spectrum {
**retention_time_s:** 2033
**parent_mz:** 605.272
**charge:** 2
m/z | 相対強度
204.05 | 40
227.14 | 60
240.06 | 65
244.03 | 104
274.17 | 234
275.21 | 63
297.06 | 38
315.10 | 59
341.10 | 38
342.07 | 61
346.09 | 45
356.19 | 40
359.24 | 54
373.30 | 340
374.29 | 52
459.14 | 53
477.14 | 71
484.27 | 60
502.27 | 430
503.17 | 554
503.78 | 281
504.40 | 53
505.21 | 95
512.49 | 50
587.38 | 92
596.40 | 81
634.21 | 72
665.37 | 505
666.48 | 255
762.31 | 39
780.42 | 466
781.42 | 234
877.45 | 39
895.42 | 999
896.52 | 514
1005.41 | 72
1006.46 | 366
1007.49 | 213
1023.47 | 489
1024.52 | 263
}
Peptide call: GEQDDYEVVR - 99%
PTMs: none | Calculated monoisotopic mass: 1208.5309 Da | Intensity explained: 76% | Backbone bonds with an ion: 7 of 9 | Observed mass: 1208.529 Da | Stretches of unproven order: G1-E2, V9-R10
Matched peaks: 274.17 -> y2+ | 297.06 -> b3-H2O+ | 315.10 -> b3+ | 356.19 -> y3-NH3+ | 373.30 -> y3+ | 374.29 -> y3+ isotope | 484.27 -> y4-H2O+ | 502.27 -> y4+ | 512.49 -> y8++ | 596.40 -> prec-H2O++ | 665.37 -> y5+ | 666.48 -> y5+ isotope | 762.31 -> y6-H2O+ | 780.42 -> y6+ | 781.42 -> y6+ isotope | 877.45 -> y7-H2O+ | 895.42 -> y7+ | 896.52 -> y7+ isotope | 1005.41 -> y8-H2O+ | 1006.46 -> y8-NH3+ | 1007.49 -> y8-NH3+ isotope | 1023.47 -> y8+ | 1024.52 -> y8+ isotope

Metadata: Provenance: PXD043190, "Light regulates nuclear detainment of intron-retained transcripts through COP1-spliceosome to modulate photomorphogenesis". Sample species: Arabidopsis thaliana. Sample details: genotype: DCS6 overexpression (YFP tag); treatment: immunoprecipitation bait DCS6 (YFP tag). Cleavage enzyme: trypsin. Acquisition details: instrument Orbitrap Fusion, fragmentation HCD. Fragment m/z values are accurate only to about 0.5.